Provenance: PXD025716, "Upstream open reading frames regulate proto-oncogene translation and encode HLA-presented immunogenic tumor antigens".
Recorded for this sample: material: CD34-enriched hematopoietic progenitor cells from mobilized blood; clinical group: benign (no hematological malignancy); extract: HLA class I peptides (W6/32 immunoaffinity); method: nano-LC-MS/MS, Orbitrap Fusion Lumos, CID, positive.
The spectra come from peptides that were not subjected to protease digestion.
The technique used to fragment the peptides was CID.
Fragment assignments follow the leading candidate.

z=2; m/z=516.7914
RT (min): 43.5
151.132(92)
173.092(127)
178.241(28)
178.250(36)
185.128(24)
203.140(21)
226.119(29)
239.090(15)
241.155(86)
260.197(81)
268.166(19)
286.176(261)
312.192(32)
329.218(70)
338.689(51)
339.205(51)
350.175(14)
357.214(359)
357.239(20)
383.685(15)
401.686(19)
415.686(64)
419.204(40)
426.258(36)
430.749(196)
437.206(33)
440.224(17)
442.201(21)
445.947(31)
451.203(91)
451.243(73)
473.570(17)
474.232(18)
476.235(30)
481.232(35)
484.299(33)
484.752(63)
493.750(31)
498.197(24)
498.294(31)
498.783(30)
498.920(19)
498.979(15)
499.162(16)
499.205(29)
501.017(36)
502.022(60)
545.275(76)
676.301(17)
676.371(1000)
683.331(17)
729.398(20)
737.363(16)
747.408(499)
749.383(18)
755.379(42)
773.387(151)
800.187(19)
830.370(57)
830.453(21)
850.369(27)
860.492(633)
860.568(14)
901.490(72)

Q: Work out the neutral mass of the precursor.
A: Subtract 1.00728 from the m/z and multiply the result by 2: 1031.568 Da.

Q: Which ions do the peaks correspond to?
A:
mz,ion
260.197,y2 +KI
676.371,y6
338.689,y6²⁺
747.408,y7 +A
860.492,y8 +L
430.749,y8²⁺
173.092,b2 +TA
286.176,b3 +L
357.214,b4 +A
773.387,b8
901.490,b9 +K
451.243,b9²⁺
729.398,y7-H2O
268.166,b3-H2O
339.205,b4-H2O
755.379,b8-H2O
329.218,a4
185.128,int(AL)
545.275,int(PSTMK)

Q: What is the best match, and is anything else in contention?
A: TALAPSTMKI
Certainty: very strong

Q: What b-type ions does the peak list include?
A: b2, b3, b4, b8 and b9.